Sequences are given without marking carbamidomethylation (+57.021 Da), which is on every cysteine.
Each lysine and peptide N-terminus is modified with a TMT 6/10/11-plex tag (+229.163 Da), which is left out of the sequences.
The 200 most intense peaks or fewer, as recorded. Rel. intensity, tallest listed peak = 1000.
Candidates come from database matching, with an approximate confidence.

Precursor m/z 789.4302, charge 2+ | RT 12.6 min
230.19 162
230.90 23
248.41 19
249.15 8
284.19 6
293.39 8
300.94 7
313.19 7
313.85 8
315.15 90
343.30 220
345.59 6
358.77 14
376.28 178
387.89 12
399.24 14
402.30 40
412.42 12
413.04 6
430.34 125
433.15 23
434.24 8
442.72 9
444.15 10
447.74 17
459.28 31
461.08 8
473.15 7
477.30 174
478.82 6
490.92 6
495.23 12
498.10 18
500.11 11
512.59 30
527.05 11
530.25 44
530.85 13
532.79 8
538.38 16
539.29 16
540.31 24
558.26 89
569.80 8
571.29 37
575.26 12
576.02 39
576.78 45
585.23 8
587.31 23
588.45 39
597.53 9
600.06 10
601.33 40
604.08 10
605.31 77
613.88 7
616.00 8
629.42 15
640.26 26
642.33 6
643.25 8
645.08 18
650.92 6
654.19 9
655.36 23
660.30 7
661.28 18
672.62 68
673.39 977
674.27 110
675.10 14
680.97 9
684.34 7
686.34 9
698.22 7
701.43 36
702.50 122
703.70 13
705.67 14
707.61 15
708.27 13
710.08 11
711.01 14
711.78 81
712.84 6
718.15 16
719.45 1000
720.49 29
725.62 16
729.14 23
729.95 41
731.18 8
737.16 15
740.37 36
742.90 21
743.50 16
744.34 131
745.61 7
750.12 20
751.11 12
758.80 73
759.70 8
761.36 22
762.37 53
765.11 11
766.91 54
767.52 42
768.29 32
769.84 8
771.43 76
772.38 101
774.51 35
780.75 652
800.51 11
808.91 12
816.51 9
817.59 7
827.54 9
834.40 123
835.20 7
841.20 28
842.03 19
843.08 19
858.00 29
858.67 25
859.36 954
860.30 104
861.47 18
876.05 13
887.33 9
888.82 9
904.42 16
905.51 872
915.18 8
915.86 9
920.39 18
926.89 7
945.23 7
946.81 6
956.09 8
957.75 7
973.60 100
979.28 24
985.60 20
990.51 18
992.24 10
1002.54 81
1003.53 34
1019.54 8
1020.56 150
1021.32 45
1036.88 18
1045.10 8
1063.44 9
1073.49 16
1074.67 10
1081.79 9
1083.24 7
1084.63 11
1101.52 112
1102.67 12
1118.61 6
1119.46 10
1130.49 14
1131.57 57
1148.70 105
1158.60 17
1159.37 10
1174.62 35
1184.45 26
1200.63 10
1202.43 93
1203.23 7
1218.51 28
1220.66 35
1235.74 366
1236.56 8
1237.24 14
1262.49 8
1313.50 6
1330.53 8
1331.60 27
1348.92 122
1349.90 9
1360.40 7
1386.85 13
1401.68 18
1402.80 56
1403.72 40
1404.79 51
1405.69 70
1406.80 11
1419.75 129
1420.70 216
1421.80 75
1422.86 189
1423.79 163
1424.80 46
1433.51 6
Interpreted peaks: y1 at 376.28, y2 at 477.30, y3 at 605.31, y4 at 719.45, y5 at 834.40, y6 at 905.51, y7 at 1020.56, y8 at 1148.70, y9 at 1235.74, b1 at 343.30, b2 at 430.34, b3 at 558.26, b4 at 673.39, b5 at 744.34, b6 at 859.36, b7 at 973.60, b8 at 1101.52, y2-H2O at 459.28, y3-H2O at 587.31, y3-NH3 at 588.45, y4-H2O at 701.43, y4-NH3 at 702.50, y7-H2O at 1002.54, y8-NH3 at 1131.57, y9-NH3 at 1218.51, b3-H2O at 540.31, b4-H2O at 655.36, a1 at 315.15, a2 at 402.30, a9 at 1174.62, parent-H2O 2+ at 780.75, b4 M+1 at 674.27, y4-NH3 M+1 at 703.70, y4 M+1 at 720.49, y5 M+1 at 835.20, b6 M+1 at 860.30, b8 M+1 at 1102.67, y9 M+1 at 1236.56
Candidates: {"LSQDADNQTK": "almost certain"}
Formula: C60[13C]8H114N16[15N]2O24
Precursor mass error: -0.3 ppm
Share of listed intensity explained: 65%
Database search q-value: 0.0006
Protein's organism: Mus musculus
Precursor neutral mass: 1576.846 Da
Residues the ladder does not order: none

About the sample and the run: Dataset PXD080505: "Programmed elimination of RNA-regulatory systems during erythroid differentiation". Species listed for the study: Homo sapiens and Mus musculus. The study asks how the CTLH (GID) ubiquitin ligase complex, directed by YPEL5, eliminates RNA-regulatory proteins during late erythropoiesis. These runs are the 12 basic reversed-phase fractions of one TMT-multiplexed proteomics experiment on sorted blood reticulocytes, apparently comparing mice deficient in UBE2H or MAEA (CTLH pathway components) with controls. Conditions of this sample: material: sorted blood reticulocytes; method: TMT multiplexed, SPS-MS3 with FAIMS; fraction: BPRP fraction 12. Peptides were generated by digestion with trypsin. Fragmentation technique: CID. The fragment scans are low resolution (about ±0.5 m/z).